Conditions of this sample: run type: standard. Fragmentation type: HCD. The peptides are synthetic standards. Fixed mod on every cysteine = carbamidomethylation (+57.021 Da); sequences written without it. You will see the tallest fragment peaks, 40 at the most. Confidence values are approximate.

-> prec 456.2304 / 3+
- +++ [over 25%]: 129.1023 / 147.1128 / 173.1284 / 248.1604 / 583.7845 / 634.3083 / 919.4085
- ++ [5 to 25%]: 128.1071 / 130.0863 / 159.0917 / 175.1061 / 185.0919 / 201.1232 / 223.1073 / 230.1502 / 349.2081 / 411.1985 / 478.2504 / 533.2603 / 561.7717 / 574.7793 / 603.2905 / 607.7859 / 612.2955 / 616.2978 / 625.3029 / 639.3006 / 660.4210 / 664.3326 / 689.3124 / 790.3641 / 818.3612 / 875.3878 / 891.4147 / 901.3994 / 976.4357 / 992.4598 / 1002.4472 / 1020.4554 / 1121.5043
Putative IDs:
1. VTTNRMWETTK	almost certain, 99%
Precursor mass error: -1.3 ppm; Explained intensity: 65%; Cleavages seen: 8 of 10; Precursor neutral mass: 1365.669 Da
Assignments:
mz,ion
129.1023,y1-H2O
130.0863,y1-NH3
147.1128,y1
159.0917,immonium W
173.1284,a2
175.1061,y3++
201.1232,b2
230.1502,y2-H2O
248.1604,y2
349.2081,y3
478.2504,y4
533.2603,y8++
574.7793,y9-H2O++
583.7845,y9++
625.3029,y10-H2O++
634.3083,y10++
664.3326,y5